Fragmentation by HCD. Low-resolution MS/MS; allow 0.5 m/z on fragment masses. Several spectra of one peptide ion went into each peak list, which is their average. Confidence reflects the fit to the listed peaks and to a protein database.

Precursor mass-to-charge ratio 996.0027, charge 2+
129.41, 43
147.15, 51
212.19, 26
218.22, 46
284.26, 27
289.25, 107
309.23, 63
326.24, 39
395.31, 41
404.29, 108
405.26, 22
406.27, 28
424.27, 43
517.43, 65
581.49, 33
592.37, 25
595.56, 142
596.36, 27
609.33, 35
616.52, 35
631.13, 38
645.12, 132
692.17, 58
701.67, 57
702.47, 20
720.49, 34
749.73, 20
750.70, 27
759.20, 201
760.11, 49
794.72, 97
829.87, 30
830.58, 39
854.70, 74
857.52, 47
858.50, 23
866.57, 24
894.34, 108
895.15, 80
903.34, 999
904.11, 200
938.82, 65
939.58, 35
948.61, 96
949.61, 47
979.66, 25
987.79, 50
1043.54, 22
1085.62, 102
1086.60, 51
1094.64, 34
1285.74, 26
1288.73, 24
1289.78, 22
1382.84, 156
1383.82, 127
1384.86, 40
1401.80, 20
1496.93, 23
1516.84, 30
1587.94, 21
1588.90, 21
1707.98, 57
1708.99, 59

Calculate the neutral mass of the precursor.
1989.991 Da, obtained as 2 × (m/z − 1.00728).

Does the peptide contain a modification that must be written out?
The answer is no.

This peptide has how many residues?
Number of residues: 19.

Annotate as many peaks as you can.
147.15 y1; 218.22 y2; 284.26 b3; 289.25 y3; 404.29 y4; 405.26 y4 isotope; 517.43 y5; 581.49 a6; 592.37 b6-NH3; 609.33 b6; 616.52 y6; 692.17 y13 2+; 794.72 b15 2+; 854.70 y16 2+; 903.34 y17 2+; 948.61 y9; 949.61 y9 isotope; 1043.54 b10; 1085.62 y10; 1086.60 y10 isotope; 1285.74 y12; 1382.84 y13; 1383.82 y13 isotope; 1496.93 y14; 1587.94 b15; 1588.90 b15 isotope; 1707.98 y16; 1708.99 y16 isotope

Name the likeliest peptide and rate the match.
DAPPNNPSLHGFQVIDAAK
Confidence: 0.99

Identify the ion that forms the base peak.
mz=903.34; ion=y17 2+; description=the last 17 residues (PPNNPSLHGFQVIDAAK), charge 2+

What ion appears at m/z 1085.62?
For m/z 1085.62, the assignment is y10: the last 10 residues (HGFQVIDAAK), charge 1+.

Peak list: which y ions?
y1, y2, y3, y4, y5, y6, y9, y10, y12, y13, y14, y16 and y17.